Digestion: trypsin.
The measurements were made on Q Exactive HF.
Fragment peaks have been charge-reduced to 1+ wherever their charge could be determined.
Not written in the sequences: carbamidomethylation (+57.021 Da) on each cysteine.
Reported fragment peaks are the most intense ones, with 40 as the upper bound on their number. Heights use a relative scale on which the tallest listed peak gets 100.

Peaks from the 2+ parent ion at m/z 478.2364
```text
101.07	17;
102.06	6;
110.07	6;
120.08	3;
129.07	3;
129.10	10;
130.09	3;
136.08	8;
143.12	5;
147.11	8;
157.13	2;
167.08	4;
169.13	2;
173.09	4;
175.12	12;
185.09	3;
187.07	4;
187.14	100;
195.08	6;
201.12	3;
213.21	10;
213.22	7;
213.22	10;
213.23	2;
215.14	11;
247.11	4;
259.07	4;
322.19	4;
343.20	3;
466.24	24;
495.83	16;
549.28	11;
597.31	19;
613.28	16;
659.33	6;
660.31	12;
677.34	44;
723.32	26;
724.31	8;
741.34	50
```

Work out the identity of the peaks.
  101.07 immonium Q
  120.08 immonium F
  175.12 y1
  187.14 a2
  215.14 b2
  322.19 y2
  343.20 b3
  466.24 y4
  549.28 y5-CH4SO
  613.28 y5
  677.34 y6-CH4SO
  723.32 y6-H2O
  724.31 y6-NH3
  741.34 y6

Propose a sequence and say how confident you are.
TIQM[+15.9949]GSFR - 99%

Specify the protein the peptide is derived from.
Protein canopy homolog 2 (CNPY2, Q9Y2B0), residues 50 to 57.

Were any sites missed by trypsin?
No.

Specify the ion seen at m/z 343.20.
That peak, m/z 343.20, is b3: the first 3 residues (TIQ), charge 1+.

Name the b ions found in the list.
b2 and b3.